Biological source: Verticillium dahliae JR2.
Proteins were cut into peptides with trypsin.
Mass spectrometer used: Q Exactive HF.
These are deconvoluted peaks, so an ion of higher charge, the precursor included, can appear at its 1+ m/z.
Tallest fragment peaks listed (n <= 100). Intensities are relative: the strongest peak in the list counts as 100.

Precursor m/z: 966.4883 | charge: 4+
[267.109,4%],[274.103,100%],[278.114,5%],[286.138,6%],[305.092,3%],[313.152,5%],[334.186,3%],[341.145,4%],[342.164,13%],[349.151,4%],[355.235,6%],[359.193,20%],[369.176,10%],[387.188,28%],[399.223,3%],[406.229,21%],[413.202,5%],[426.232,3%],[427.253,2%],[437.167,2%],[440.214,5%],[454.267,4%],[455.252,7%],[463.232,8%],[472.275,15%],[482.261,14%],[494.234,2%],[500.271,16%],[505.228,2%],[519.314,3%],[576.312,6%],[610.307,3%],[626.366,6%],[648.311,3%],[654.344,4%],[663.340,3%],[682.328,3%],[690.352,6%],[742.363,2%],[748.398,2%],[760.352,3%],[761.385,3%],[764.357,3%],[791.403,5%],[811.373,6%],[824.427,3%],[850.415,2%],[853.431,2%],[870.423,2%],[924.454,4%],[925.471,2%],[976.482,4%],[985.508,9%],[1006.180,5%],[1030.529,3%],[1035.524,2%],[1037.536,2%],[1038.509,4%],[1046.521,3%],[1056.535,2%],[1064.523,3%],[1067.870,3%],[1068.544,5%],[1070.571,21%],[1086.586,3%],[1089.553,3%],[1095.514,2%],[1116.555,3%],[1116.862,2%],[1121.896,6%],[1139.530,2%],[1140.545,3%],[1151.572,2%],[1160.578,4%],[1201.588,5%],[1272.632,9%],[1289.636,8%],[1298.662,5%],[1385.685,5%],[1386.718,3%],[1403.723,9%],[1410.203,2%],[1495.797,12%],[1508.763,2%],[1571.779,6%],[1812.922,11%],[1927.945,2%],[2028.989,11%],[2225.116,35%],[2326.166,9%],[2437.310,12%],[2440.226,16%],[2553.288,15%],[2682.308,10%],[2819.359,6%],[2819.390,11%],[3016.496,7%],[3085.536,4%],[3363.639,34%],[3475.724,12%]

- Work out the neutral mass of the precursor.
  Result 3861.924 Da; calc: (m/z − 1.00728) × 4.

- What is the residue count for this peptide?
  Length: 34 residues.

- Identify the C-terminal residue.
  It is lysine (K).

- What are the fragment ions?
  406.23: y4, 519.31: y5 +I, 1086.59: y9, 1298.66: y11 +PD, 1385.69: y12 +S, 1571.78: y13 +W, 850.42: y14²⁺ +Q, 1812.92: y15 +L, 1927.95: y16 +D, 2028.99: y17 +T, 1064.52: y18²⁺ +V, 2225.12: y19 +P, 2326.17: y20 +T, 2440.23: y21 +N, 2553.29: y22 +L, 2682.31: y23 +E, 2819.39: y24 +H, 1410.20: y24²⁺, 3363.64: y29, 1121.90: y29³⁺, 274.10: b3 +TGD, 387.19: b4 +L, 500.27: b5 +L, 663.34: b6 +Y, 369.18: b4-H2O, 482.26: b5-H2O, 760.35: b7-NH3, 3016.50: b27-H2O, 1508.76: b27-H2O²⁺, 359.19: a4, 472.28: a5, 267.11: internal-HE, 278.11: internal-YN, 286.14: internal-GDL, 313.15: internal-NTP, 334.19: internal-PVH, 349.15: internal-YNA, 399.22: internal-GDLL, 413.20: internal-PVTD, 426.23: internal-LNTP, 463.23: internal-PVHE, 494.23: internal-HELN, 576.31: internal-PVHEL, 654.34: internal-PVTDLQ, 690.35: internal-PVHELN

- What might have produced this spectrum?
  TGDLLYNAPVHELNTPVTDLQWSPDRTYFITASK, 0.99